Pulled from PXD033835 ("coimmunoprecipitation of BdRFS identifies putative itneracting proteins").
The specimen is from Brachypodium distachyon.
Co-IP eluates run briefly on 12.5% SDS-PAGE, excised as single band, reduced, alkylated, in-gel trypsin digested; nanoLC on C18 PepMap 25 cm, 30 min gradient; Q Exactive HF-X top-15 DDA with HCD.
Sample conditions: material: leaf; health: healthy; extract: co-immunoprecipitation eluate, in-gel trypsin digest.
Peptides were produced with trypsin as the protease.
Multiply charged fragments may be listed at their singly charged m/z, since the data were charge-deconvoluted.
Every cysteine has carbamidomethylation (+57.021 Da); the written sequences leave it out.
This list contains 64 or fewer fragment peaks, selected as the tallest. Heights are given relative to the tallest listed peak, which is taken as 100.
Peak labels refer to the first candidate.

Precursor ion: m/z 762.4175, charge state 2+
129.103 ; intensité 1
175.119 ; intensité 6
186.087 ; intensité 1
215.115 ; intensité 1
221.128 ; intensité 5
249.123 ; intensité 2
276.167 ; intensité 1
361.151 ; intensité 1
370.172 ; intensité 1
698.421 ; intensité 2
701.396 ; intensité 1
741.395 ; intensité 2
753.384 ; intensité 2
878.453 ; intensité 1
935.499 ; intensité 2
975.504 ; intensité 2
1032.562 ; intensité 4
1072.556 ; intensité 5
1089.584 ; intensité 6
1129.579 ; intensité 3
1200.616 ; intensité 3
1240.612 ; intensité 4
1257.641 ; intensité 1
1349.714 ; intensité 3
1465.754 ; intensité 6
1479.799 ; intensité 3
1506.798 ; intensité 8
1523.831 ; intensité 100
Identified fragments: 175.119 (y1), 370.172 (y3-NH3), 1349.714 (b14), 1523.831 (parent)
Peptide call: RGPVGNVGVTVTPDR [weak]